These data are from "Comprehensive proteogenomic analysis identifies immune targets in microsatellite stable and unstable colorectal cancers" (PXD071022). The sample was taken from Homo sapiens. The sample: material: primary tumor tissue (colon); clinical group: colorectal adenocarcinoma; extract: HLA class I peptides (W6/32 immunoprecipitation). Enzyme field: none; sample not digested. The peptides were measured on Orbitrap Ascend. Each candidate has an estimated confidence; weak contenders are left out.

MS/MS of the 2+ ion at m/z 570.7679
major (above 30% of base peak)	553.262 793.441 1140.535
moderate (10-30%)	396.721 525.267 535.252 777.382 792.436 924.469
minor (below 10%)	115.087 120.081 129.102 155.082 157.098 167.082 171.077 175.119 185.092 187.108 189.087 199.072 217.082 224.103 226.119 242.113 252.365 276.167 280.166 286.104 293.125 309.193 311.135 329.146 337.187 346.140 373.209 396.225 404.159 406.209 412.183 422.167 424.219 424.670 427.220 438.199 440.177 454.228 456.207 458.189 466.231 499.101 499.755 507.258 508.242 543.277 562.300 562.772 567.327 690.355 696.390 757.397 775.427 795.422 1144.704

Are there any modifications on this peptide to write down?
The answer is no.

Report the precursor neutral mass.
By the relation M = (m/z − 1.00728) × 2, M is 1139.521 Da.

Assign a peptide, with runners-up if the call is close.
#1 DTFSQGTQTR (99%)

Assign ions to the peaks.
1140.535 p, 924.469 y8, 777.382 y7, 562.300 y5, 217.082 b2, 189.087 a2, 120.081 imm(F), 199.072 b2-H2O, 175.119 y1, 690.355 y6, 346.140 b3-H2O, 276.167 y2

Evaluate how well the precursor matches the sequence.
The theoretical value, m/z 570.7676, yields a relative error of +0.5 ppm.

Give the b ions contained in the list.
b2.

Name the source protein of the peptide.
Kin of IRRE-like protein 1 (KIRREL1, Q96J84), residues 13 to 22.

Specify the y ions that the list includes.
y1, y2, y5, y6, y7 and y8.